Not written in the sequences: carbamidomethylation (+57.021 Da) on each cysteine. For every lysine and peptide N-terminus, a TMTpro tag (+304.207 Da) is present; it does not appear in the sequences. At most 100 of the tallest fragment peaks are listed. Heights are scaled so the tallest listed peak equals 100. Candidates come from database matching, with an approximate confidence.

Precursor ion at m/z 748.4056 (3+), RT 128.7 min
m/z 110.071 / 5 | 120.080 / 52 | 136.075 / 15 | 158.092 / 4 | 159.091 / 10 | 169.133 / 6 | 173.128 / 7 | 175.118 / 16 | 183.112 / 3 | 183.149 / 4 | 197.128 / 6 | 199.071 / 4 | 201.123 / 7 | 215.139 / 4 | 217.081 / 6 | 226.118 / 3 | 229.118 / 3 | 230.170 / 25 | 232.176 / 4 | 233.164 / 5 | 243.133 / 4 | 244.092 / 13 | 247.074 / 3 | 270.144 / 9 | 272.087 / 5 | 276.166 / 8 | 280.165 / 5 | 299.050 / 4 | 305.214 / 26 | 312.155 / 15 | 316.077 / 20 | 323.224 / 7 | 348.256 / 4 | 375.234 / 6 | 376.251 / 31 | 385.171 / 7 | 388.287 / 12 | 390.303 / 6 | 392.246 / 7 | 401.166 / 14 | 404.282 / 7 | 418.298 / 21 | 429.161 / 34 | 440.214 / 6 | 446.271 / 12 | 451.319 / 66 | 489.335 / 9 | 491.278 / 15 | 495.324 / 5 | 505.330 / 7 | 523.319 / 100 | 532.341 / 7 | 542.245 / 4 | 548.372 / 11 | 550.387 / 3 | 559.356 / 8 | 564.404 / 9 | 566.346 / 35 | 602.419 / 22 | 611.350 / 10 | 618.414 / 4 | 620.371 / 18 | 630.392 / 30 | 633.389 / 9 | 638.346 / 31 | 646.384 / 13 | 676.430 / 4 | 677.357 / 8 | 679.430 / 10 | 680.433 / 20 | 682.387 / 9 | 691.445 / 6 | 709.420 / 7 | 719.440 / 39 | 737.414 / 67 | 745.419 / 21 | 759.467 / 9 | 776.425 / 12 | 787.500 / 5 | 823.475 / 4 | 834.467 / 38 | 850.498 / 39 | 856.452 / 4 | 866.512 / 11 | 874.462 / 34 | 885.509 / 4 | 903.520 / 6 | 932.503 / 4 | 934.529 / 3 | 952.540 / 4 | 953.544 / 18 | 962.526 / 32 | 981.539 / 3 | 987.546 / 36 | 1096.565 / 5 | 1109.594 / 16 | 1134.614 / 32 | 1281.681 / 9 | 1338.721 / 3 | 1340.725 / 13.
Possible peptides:
1. AFPVDQFFLEDALAVTR (almost certain)
PTMs: only the fixed ones; Elemental formula: C99[13C]7H160N22[15N]2O29; Mass error: -0.4 ppm; Intensity explained: 43%; Bond coverage: 16 of 16; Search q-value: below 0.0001; Neutral mass: 2242.195 Da; Residues whose order the peaks leave open: none
Fragment assignments: 120.08 -> immonium F, 158.09 -> y1-17, 175.12 -> y1, 276.17 -> y2, 305.21 -> tag ion, 312.16 -> PVD internal, 348.26 -> a1, 375.23 -> y3, 376.25 -> b1, 440.21 -> PVDQ internal, 446.27 -> y4, 495.32 -> a2, 523.32 -> b2, 559.36 -> y5, 620.37 -> b3, 630.39 -> y6, 691.45 -> a4, 719.44 -> b4, 745.42 -> y7, 834.47 -> b5, 856.45 -> y8-18, 874.46 -> y8, 934.53 -> a6, 962.53 -> b6, 987.55 -> y9, 1109.59 -> b7, 1134.61 -> y10, 1281.68 -> y11

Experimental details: The biological source of the sample is Mus musculus. The sample: material: chondrocytes; extract: total protein (unenriched); fraction: 09. Proteolytic enzyme: trypsin. Mass spectrometer: Orbitrap Fusion Lumos.